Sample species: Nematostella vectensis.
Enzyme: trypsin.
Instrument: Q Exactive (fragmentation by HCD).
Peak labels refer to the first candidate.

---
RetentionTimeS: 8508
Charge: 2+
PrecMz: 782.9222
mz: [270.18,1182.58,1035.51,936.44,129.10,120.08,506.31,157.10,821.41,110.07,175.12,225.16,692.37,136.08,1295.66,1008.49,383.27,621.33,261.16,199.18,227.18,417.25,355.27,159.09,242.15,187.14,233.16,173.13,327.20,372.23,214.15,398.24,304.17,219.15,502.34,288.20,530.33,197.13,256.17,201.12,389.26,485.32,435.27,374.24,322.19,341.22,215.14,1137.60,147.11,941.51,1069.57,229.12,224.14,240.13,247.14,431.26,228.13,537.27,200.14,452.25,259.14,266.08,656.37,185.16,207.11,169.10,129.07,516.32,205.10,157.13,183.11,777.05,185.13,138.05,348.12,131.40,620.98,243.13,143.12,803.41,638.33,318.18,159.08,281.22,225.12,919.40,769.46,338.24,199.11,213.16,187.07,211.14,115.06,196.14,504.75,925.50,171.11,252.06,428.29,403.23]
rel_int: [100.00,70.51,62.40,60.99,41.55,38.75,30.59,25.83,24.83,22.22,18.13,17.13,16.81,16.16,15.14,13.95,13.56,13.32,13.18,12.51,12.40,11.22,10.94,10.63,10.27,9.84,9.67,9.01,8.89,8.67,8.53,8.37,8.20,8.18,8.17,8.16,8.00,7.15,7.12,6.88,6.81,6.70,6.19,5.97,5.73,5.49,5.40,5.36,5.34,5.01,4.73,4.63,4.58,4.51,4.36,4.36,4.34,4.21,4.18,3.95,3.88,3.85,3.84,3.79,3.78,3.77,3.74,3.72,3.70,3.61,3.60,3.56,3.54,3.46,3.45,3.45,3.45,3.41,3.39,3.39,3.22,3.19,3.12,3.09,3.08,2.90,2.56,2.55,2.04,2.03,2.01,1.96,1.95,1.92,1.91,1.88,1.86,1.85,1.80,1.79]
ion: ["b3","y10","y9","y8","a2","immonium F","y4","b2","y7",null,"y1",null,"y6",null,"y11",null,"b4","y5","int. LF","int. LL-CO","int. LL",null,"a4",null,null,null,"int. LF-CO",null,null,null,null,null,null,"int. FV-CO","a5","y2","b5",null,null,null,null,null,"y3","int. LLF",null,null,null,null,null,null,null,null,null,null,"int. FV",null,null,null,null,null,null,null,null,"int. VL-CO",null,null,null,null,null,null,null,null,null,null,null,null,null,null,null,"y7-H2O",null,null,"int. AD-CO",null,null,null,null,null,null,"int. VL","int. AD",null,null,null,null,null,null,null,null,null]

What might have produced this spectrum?
GVLLFVDEADAFLR
Match probability: 99%
Other contenders: n/a

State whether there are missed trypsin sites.
Missed cleavages: none.

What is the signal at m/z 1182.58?
m/z 1182.58 is due to y10, that is, the last 10 residues (FVDEADAFLR), charge 1+.

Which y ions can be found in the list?
y1, y2, y3, y4, y5, y6, y7, y8, y9, y10 and y11.